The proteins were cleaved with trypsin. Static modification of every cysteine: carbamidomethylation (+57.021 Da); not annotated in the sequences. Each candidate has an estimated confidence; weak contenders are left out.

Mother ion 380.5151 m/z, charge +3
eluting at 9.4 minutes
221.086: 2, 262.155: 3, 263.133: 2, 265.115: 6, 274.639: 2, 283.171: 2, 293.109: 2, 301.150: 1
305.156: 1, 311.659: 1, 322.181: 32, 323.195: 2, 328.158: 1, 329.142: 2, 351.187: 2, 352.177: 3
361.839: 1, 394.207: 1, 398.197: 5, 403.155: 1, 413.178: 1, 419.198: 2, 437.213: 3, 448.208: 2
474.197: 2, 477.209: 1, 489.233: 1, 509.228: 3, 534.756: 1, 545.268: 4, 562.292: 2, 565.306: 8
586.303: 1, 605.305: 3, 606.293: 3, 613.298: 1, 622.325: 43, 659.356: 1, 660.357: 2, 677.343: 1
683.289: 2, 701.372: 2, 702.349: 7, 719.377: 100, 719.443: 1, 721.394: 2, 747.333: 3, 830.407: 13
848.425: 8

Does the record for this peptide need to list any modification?
None.

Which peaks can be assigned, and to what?
322.18 → y2 +FR
437.21 → y3 +D
565.31 → y4 +K
622.33 → y5 +G
719.38 → y6 +P
848.43 → y7 +E
534.76 → y9^2 +GY
352.18 → b7^2
305.16 → y2-17
419.20 → y3-18
274.64 → y4-17^2
605.31 → y5-17
701.37 → y6-18
702.35 → y6-17
351.19 → y6-18^2
830.41 → y7-18
403.16 → b4-18
265.12 → internal YE-28
293.11 → internal YE
301.15 → internal GKD
545.27 → internal PGKDF

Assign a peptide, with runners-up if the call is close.
AGYEPGKDFR - 99%